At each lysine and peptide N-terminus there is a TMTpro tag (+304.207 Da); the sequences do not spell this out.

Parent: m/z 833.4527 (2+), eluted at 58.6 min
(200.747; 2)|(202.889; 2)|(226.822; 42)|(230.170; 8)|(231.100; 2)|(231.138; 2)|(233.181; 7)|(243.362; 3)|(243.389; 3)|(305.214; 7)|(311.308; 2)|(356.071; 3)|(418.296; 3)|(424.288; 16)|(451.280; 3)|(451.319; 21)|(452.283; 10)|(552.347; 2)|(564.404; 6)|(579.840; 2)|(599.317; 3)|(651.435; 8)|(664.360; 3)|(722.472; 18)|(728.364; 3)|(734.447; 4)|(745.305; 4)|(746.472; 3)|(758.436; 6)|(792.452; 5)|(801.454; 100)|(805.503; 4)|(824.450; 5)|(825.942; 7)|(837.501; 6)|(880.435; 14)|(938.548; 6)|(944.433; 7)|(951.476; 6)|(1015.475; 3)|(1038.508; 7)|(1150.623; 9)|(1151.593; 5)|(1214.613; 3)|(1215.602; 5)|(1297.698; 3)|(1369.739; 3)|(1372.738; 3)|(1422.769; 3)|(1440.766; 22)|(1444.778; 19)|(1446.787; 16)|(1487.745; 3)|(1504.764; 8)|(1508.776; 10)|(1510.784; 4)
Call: FM[+15.9949]ETDASLK
P(correct): 99%
Formula: C61[13C]14H122N12[15N]4O23S
Error: -1.9 ppm
Share of listed intensity explained: 55%
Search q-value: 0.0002
From protein: Superoxide dismutase (sodB, Q6MHD3)
Protein positions: 41-49
Taxon: Bdellovibrio bacteriovorus
Observed mass: 1664.891 Da
Interpreted peaks:
y1: 451.319
y2: 564.404
y3: 651.435
y4: 722.472
y5: 837.501
y6: 938.548
y8: 1214.613
b1: 452.283
b2: 599.317
b3: 728.364
b5: 944.433
b6: 1015.475
y8-CH4SO: 1150.623
b3-CH4SO: 664.360
b5-CH4SO: 880.435
b6-CH4SO: 951.476
b7-CH4SO: 1038.508
b8-CH4SO: 1151.593
a1: 424.288
parent-CH4SO++: 801.454
parent-H2O++: 824.450
whole tag: 305.214

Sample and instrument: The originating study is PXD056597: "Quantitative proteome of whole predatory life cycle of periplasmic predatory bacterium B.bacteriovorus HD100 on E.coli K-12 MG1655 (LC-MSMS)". Material from Bdellovibrio bacteriovorus HD100 was analysed. Sample conditions: strain: HD100 and K-12 MG1655; material: cell pellet; genotype: wild type; medium: Ca/HEPES buffer. The proteins had been digested by trypsin. The experiment used Orbitrap Fusion Lumos as its mass spectrometer.